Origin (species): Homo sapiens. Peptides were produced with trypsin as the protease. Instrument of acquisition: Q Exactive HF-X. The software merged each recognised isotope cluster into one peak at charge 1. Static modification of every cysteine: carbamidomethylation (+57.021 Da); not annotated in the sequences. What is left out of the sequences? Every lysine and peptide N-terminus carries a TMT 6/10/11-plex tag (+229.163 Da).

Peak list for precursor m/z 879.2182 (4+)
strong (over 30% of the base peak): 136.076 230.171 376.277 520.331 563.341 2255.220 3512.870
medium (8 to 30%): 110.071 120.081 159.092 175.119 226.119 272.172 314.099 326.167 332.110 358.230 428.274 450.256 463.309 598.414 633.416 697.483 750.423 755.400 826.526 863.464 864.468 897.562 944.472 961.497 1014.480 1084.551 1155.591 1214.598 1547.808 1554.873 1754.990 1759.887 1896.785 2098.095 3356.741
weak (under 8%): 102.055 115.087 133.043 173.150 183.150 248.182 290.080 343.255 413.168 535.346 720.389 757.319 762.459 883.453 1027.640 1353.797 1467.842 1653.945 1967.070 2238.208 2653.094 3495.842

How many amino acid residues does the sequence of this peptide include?
A total of 21 residues.

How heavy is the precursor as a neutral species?
Computed: 3512.844 Da. Method: (m/z − 1.00728) × 4.

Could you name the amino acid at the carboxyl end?
Lysine, K.

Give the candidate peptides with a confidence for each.
1) QFSQYIKNSVTPDMMEEMYKK (confidence 99%)

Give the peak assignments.
376.277 = y1 +K, 1027.640 = y4 +MYK, 1547.808 = y8, 1759.887 = y10 +PD, 358.230 = b1 +Q, 720.389 = b4 +FSQ, 883.453 = b5 +Y, 1353.797 = b7 +IK, 1467.842 = b8 +N, 1554.873 = b9 +S, 1653.945 = b10 +V, 1754.990 = b11 +T, 1967.070 = b13 +PD, 2098.095 = b14 +M, 102.055 = immonium E, 120.081 = immonium F, 136.076 = immonium Y, 230.171 = whole tag

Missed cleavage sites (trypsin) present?
2, on the C-terminal side of K7 and K20.

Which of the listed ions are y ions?
y1, y4, y8 and y10.

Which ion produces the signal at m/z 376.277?
The peak at m/z 376.277 is assigned to y1, which represents the last residue (K), charge 1+.

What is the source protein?
Large ribosomal subunit protein uL18 (RPL5, P46777), residues 222 to 242.